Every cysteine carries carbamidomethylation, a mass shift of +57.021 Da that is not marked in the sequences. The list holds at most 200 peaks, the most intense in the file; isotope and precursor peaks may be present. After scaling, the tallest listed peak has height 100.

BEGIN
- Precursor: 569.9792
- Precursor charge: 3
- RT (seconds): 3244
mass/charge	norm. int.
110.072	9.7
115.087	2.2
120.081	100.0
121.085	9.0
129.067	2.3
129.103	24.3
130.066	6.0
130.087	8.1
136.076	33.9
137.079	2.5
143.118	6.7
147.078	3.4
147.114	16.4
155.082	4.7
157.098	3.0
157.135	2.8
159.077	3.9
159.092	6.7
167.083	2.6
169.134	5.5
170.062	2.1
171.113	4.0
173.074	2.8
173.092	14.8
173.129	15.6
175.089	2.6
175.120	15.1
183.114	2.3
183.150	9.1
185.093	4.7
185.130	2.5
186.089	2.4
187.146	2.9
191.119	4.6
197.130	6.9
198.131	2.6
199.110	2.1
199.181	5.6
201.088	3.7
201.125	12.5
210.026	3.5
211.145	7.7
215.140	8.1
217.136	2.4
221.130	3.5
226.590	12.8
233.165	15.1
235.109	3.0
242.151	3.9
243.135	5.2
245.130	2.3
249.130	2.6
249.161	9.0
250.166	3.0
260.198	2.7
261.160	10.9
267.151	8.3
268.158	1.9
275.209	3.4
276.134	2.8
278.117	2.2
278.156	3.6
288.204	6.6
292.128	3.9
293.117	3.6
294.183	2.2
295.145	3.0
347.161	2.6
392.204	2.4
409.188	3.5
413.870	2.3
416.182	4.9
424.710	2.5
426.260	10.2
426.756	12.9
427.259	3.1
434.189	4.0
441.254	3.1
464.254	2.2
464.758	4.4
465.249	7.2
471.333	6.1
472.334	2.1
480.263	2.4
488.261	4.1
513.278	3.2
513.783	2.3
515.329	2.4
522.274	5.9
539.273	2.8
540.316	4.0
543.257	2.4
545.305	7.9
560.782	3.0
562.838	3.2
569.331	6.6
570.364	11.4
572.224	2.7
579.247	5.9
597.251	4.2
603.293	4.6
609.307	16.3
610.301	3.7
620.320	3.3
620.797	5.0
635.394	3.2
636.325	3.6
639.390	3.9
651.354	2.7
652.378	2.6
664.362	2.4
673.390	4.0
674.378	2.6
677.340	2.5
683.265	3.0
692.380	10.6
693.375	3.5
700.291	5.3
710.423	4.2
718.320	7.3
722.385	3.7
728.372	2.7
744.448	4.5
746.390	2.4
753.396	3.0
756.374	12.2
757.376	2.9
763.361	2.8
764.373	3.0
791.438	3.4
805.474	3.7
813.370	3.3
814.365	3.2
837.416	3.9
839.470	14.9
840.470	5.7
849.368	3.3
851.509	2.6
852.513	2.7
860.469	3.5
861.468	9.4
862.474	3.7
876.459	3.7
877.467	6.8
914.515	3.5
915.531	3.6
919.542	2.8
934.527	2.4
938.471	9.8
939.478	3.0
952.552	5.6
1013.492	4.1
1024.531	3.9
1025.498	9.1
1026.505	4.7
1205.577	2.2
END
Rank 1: KTNPVVAEIFSLM[Oxidation]SR
Match probability: 0.99
Modifications: oxidation on M13 | Elemental formula: C75H126N20O23S | Calculated monoisotopic mass: 1706.9025 Da | Bond coverage: 10 of 14 | Source protein: Magnesium-protoporphyrin IX monomethyl ester [oxidative] cyclase, chloroplastic (CRD1, Q9M591) | Protein's organism: Arabidopsis thaliana | Order not shown by the fragments: K1-P4, M13-S14
Annotation:
120.081 → immonium F
121.085 → immonium F isotope
175.120 → y_1
221.130 → b_4++
245.130 → y_2-NH3
409.188 → y_3
441.254 → b_4
522.274 → y_4
540.316 → b_5
545.305 → y_5-CH4SO
609.307 → y_5
639.390 → b_6
692.380 → y_6-CH4SO
710.423 → b_7
756.374 → y_6
757.376 → y_6 isotope
839.470 → b_8
840.470 → b_8 isotope
934.527 → b_9-H2O
952.552 → b_9

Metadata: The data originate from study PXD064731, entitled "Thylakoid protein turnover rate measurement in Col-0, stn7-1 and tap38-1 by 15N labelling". The sample was prepared from Arabidopsis thaliana. The study asks how state transitions affect thylakoid protein turnover in Arabidopsis. In vivo 15N labelling was used to measure turnover rates in wild type Col-0 and in stn7-1 and tap38-1 knockout mutants, which are locked in State I and State II respectively. Only two wild-type runs, at labelling time points T0 and T1, are present here. Sample conditions: strain: Col-0; genotype: wild type; treatment: 15N metabolic labelling. The sample was digested using trypsin. These are HCD spectra acquired on Orbitrap Exploris 240.